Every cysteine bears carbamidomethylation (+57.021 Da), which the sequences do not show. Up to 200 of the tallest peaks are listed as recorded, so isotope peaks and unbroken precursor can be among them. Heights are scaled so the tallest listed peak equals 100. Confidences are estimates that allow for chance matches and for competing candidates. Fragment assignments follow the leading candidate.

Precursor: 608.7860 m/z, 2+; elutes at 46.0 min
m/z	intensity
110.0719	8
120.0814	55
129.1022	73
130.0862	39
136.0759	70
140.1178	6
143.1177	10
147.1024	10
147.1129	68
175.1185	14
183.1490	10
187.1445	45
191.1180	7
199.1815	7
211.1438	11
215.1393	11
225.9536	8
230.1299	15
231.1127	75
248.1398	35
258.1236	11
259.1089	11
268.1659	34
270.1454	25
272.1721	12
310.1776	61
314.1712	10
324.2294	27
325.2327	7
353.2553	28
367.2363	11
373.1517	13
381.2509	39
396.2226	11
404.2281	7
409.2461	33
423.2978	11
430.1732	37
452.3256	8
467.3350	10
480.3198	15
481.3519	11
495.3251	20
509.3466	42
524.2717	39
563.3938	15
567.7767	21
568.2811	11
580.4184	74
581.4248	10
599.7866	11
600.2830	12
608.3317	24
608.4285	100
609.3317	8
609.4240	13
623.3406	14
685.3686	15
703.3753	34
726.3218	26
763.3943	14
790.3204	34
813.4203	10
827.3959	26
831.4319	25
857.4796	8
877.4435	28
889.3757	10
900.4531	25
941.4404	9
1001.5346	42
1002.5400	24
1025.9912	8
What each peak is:
| m/z | ion |
|---|---|
| 120.0814 | F immonium |
| 129.1022 | y1-H2O+ |
| 130.0862 | y1-NH3+ |
| 136.0759 | Y immonium |
| 147.1129 | y1+ |
| 248.1398 | a2+ |
| 258.1236 | b2-H2O+ |
| 259.1089 | b2-NH3+ |
| 310.1776 | y2+ |
| 314.1712 | int(VDV) |
| 373.1517 | b3-NH3+ |
| 409.2461 | y3+ |
| 430.1732 | b4-NH3+ |
| 524.2717 | y4+ |
| 599.7866 | p-H2O++ |
| 600.2830 | p-H2O++ M+1 |
| 623.3406 | y5+ |
| 763.3943 | y7-CH4SO+ |
| 790.3204 | b7-H2O+ |
| 827.3959 | y7+ |
| 877.4435 | y8-CH4SO+ |
| 941.4404 | y8+ |
Ranked matches:
- QFNGM[Oxidation]VDVYK: secure, 99%
Formula: C54H81N13O17S
Theoretical neutral mass: 1215.5594 Da
Bond coverage: 7 of 9
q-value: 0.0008
Protein: ADP/ATP translocase (LOC101243929, A0A3Q7EJC0)
Position in protein: 222-231
Stretches of unproven order: Q1-F2, G4-M5

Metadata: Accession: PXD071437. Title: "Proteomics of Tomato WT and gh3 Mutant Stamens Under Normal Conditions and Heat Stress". Species of origin: Solanum lycopersicum. The sample: strain: Micro-Tom; material: stamens from 10 mm floral buds. Enzyme: trypsin. The mass spectrometer used for acquisition was Q Exactive.